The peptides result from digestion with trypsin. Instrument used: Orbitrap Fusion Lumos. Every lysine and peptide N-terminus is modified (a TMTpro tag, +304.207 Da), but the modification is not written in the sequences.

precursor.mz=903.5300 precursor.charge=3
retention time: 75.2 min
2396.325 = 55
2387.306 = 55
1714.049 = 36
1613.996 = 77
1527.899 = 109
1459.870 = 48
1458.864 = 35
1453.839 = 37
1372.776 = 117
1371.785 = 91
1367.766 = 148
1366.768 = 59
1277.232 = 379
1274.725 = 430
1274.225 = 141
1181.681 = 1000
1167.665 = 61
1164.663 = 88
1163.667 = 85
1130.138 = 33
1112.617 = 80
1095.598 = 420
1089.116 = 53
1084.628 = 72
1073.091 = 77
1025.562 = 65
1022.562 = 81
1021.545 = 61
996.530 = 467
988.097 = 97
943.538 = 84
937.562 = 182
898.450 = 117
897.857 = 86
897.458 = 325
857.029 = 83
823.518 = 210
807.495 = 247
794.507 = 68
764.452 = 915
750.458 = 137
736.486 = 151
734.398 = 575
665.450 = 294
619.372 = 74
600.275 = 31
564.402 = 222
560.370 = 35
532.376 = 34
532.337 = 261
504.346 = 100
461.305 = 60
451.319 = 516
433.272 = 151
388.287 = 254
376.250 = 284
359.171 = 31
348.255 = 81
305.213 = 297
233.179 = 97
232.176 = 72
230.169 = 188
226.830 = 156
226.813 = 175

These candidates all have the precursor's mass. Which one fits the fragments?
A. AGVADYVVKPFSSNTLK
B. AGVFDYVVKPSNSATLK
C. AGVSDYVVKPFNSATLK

The answer is AGVSDYVVKPFNSATLK, option C.

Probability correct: 0.99
Assignments:
305.21	cleaved tag
348.26	a1
359.17	int. PFN
376.25	b1
433.27	b2
451.32	y1
504.35	a3
532.34	b3
532.38	int. VK
564.40	y2
619.37	b4
665.45	y3
734.40	b5
736.49	y4
764.45	b9(2+)
794.51	int. YVVK
807.50	y9(2+)
823.52	y5
857.03	y10(2+)
897.46	b6
897.86	parent-17(3+)
937.56	y6
943.54	b12(2+)
988.10	y12(2+)
996.53	b7
1022.56	b14(2+)
1073.09	b15(2+)
1084.63	y7
1089.12	y14(2+)
1095.60	b8
1130.14	y15-17(2+)
1163.67	y8-18
1164.66	y8-17
1181.68	y8
1527.90	b9
1614.00	y9